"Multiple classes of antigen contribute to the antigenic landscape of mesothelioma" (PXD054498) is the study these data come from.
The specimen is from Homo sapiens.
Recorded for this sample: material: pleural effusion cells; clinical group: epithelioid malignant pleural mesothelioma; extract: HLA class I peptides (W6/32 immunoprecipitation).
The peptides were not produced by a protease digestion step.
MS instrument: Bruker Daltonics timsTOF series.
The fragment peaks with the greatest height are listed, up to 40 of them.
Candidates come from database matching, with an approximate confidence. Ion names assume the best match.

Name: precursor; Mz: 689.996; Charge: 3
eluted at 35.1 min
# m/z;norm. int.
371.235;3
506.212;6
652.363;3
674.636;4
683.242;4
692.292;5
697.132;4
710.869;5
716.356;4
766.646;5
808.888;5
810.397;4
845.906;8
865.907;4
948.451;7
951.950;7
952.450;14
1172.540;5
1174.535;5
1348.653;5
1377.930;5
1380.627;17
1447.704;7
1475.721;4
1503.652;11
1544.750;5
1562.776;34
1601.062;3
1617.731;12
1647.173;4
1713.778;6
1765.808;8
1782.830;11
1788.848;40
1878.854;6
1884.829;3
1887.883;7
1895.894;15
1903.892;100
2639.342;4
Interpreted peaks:
ion	m/z
y4	506.21
y15	1782.83
y16	1895.89
y16(2+)	948.45
b12	1348.65
b13	1447.70
b14	1562.78
b16	1788.85
b17(2+)	951.95
y15-17	1765.81
y16-17	1878.85
b9-18	952.45
b14-18	1544.75
b17-18	1884.83
Proposed peptides:
1) ATLSELHCDKLHVDPENF	0.90
PTMs: none | Molecular formula: C90H138N24O30S | Calculated mass: 2066.9731 Da | Explained intensity: 41% | Taxon: Homo sapiens | Stretches of unproven order: A1-T2, S4-H12, P15-E16